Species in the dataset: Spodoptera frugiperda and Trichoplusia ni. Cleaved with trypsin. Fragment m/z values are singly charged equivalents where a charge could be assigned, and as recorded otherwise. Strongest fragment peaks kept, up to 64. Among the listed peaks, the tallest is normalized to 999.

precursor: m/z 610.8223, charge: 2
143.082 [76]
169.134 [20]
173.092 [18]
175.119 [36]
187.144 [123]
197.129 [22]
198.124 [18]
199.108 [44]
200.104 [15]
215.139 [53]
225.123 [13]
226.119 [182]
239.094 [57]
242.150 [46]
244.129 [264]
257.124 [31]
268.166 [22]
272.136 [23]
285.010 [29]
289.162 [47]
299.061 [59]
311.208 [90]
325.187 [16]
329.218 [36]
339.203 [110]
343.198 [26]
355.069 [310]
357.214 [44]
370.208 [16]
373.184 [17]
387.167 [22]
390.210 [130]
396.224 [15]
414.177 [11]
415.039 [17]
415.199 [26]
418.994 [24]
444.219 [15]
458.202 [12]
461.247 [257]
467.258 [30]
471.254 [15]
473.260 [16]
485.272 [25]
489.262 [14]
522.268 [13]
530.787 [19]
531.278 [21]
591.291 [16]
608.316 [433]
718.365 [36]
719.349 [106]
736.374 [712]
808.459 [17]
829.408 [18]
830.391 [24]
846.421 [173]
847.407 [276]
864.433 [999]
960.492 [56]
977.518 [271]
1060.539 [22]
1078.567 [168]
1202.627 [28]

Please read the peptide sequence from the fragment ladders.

With m/z 610.8223 and charge 2+, the precursor has a neutral mass of 1219.630 Da.

The y ions, taken from the C-terminus, build up from water plus a proton (19.018):
y1 175.119: +156.101 = R
y2 289.162: +114.043 = N
y3 390.210: +101.048 = T
y4 461.247: +71.037 = A
y5 608.316: +147.069 = F
y6 736.374: +128.058 = Q
y7 864.433: +128.059 = Q
y8 977.518: +113.085 = L/I
y9 1078.567: +101.049 = T
Delta mass, final y ion to intact peptide (MH+): 142.07 = a gap consistent with A + A

Beginning at a proton (1.007), read the b ions from the N-terminus:
b2 143.082: +142.075 = a gap consistent with A + A
b3 244.129: +101.047 = T
b4 357.214: +113.085 = L/I
b5 485.272: +128.058 = Q

These singly charged ions give only part of the sequence: <142.075>TLQQFATNR. Any L could be I.

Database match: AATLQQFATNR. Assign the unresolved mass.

142.075 = AA (calculated 142.074)
Whole peptide: calculated 1219.631 Da, measured 1219.630.

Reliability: 99%
Peak identities: 175.12 [y1+], 289.16 [y2+], 390.21 [y3+], 461.25 [y4+], 608.32 [y5+], 736.37 [y6+], 864.43 [y7+], 977.52 [y8+], 489.26 [y8++], 1078.57 [y9+], 143.08 [b2+], 244.13 [b3+], 357.21 [b4+], 485.27 [b5+], 272.14 [y2-NH3+], 373.18 [y3-NH3+], 444.22 [y4-NH3+], 591.29 [y5-NH3+], 718.37 [y6-H2O+], 719.35 [y6-NH3+], 846.42 [y7-H2O+], 847.41 [y7-NH3+], 960.49 [y8-NH3+], 530.79 [y9-H2O++], 531.28 [y9-NH3++], 226.12 [b3-H2O+], 339.20 [b4-H2O+], 467.26 [b5-H2O+], 329.22 [a4+], 173.09 [internal AT], 187.14 [internal TL-CO], 197.13 [internal TL-H2O], 215.14 [internal TL], 242.15 [internal LQ], 257.12 [internal QQ], 325.19 [internal TLQ-H2O], 343.20 [internal TLQ], 370.21 [internal LQQ], 471.25 [internal TLQQ]